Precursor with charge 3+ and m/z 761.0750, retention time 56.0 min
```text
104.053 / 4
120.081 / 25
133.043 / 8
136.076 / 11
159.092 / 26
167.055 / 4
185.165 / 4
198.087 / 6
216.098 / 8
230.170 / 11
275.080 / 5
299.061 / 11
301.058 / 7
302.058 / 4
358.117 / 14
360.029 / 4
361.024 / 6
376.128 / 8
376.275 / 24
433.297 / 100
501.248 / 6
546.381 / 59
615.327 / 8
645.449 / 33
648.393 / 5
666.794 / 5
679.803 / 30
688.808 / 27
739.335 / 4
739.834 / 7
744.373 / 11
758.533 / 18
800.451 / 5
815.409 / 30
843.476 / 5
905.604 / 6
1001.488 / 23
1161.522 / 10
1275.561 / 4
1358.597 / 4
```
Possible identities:
#1 (+229.16)-NDGVEAWC(+57.02)NTFLVLGK(+229.16) | very high, 99%
Formula: C97[13C]8H163N23[15N]2O29S
Precursor mass error: +2.3 ppm
Matched intensity: 74%
Cleavages seen: 12 of 15
Precursor neutral mass: 2280.203 Da
Order not fixed by the main ion series: N1-V4
Fragment assignments:
```text
104.053 / 4 ?
120.081 / 25 F immonium
133.043 / 8 C(cam) immonium
136.076 / 11 ?
159.092 / 26 W immonium
167.055 / 4 ?
185.165 / 4 ?
198.087 / 6 internal NT-H2O
216.098 / 8 internal NT
230.170 / 11 cleaved tag
275.080 / 5 internal C(+57.02)N
299.061 / 11 ?
301.058 / 7 ?
302.058 / 4 ?
358.117 / 14 internal C(+57.02)NT-H2O
360.029 / 4 ?
361.024 / 6 ?
376.128 / 8 internal C(+57.02)NT
376.275 / 24 y1
433.297 / 100 y2
501.248 / 6 ?
546.381 / 59 y3
615.327 / 8 b4
645.449 / 33 y4
648.393 / 5 ?
666.794 / 5 ?
679.803 / 30 ?
688.808 / 27 ?
739.335 / 4 ?
739.834 / 7 ?
744.373 / 11 b5
758.533 / 18 y5
800.451 / 5 ?
815.409 / 30 b6
843.476 / 5 ?
905.604 / 6 y6
1001.488 / 23 b7
1161.522 / 10 b8
1275.561 / 4 b9
1358.597 / 4 b10-H2O
```

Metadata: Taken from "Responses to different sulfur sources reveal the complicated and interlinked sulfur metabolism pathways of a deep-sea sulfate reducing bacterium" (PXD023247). Species sampled: Oceanidesulfovibrio marinus. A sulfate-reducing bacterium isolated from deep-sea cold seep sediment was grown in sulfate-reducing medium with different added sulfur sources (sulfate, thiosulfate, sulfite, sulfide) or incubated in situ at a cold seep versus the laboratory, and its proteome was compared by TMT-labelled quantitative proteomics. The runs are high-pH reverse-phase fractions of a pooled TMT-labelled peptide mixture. Recorded for this sample: run type: fraction series; strain: CS1; material: cells. The protease used was trypsin. Setup: Q Exactive Plus, HCD.